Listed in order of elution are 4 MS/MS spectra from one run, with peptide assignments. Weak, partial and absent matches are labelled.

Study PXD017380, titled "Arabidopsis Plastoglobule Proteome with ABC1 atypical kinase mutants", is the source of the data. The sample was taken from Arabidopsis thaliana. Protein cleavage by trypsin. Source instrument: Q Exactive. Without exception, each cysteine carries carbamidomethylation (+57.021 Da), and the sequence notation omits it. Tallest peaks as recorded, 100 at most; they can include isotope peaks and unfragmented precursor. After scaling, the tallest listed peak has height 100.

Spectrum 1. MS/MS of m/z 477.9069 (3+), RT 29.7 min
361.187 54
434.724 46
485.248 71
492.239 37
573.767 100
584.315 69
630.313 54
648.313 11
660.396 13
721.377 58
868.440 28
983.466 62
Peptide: TALYDFHVAH(ox)GGK
Posterior probability: 55%
Not ruled out: another sequence or form (45%)
Measured neutral mass: 1430.699 Da
What each peak is: y7++ = 361.187; y8++ = 434.724; y5 = 485.248; y9++ = 492.239; y10++ = 573.767; y6 = 584.315; y11++ = 630.313; y7 = 721.377; y8 = 868.440; y9 = 983.466

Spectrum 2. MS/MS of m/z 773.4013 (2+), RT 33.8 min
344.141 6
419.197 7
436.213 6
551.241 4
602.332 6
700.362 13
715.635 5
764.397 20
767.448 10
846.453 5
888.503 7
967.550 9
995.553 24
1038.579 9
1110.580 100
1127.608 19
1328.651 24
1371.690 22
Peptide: DLDTVRPVVDW(diox)AK
Posterior probability: 40%
Not ruled out: another sequence or form (60%)
Measured neutral mass: 1544.788 Da
What each peak is: b3 = 344.141; y3-NH3 = 419.197; y3 = 436.213; y4 = 551.241; b6 = 700.362; parent-H2O++ = 764.397; y7 = 846.453; b9 = 995.553; b10 = 1110.580; b11 = 1328.651

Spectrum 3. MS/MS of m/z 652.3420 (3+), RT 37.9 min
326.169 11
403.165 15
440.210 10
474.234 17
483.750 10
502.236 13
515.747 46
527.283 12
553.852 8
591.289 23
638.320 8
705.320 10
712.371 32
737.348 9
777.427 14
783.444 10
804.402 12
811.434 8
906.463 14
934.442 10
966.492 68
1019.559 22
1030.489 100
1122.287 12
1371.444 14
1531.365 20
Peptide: MVDGVPLVIPEVNPEAM(ox)K with an M+1 precursor
Posterior probability: 85%
Not ruled out: MVDGVPLVIPEVNP(ox)EAMK with an M+1 precursor (5%)
Modifications: oxidation on M17
Molecular formula: C86H144N20O27S2
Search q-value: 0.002
Measured neutral mass: 1954.004 Da (M+1 peak)
Order not shown by the fragments: M1-G4, P6-L7, P10-E11, P14-K18
What each peak is (first sequence): int PEV = 326.169; b4 = 403.165; y9-CH4SO++ = 483.750; b5 = 502.236; y9++ = 515.747; y5-CH4SO = 527.283; y5 = 591.289; y6 = 705.320; b7 = 712.371; a8 = 783.444; y7 = 804.402; b8 = 811.434; y9-CH4SO = 966.492; y9 = 1030.489

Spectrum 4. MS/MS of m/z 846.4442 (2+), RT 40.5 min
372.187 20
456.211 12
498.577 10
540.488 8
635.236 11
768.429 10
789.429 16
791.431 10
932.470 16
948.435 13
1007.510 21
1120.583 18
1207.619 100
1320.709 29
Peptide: EEILSIW(diox)ETADIIK
Posterior probability: 40%
Not ruled out: another sequence or form (60%)
Measured neutral mass: 1690.874 Da
What each peak is: y7 = 789.429; y8 = 1007.510; y9 = 1120.583; y10 = 1207.619; y11 = 1320.709